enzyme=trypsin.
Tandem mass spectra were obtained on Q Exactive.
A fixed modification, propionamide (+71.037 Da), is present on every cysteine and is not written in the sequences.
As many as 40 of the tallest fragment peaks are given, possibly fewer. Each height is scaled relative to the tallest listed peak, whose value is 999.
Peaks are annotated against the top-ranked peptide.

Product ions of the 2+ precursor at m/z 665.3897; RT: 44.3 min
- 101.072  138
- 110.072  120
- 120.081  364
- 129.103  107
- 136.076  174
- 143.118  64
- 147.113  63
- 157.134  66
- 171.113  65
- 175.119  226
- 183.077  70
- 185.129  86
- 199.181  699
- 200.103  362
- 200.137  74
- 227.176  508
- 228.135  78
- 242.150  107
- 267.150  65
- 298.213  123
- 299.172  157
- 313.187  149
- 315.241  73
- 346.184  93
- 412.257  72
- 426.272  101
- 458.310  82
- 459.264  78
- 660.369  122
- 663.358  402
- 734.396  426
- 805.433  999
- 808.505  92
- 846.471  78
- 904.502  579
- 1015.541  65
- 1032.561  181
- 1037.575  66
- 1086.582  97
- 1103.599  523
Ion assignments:
- Imm-Q, 101.07
- Imm-F, 120.08
- internal VA-CO, 143.12
- internal VA, 171.11
- y1+, 175.12
- a2+, 199.18
- internal AQ, 200.10
- b2+, 227.18
- internal QV, 228.14
- internal VAA, 242.15
- b3+, 298.21
- internal AQV, 299.17
- y3+, 346.18
- internal IAQV, 412.26
- b4+, 426.27
- y4+, 459.26
- y6+, 663.36
- y7+, 734.40
- y8+, 805.43
- y9+, 904.50
- y10-NH3+, 1015.54
- y10+, 1032.56
- y11+, 1103.60
Possible sequences:
  LIAQVAAGFLGNR 0.99
Modified residues: none; Molecular formula: C60H100N18O16; Share of listed intensity explained: 80%; Backbone bonds with an ion: 9 of 12; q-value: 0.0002; Neutral mass: 1328.765 Da
Further peaks fit a co-eluting peptide: IAQFNVVSEAHNEGTIVSVSDGIIR, charge 4, m/z 664.60; its peaks: b2+ 185.13, b3+ 313.19, y4+ 458.31, y6+ 660.37, y8+ 846.47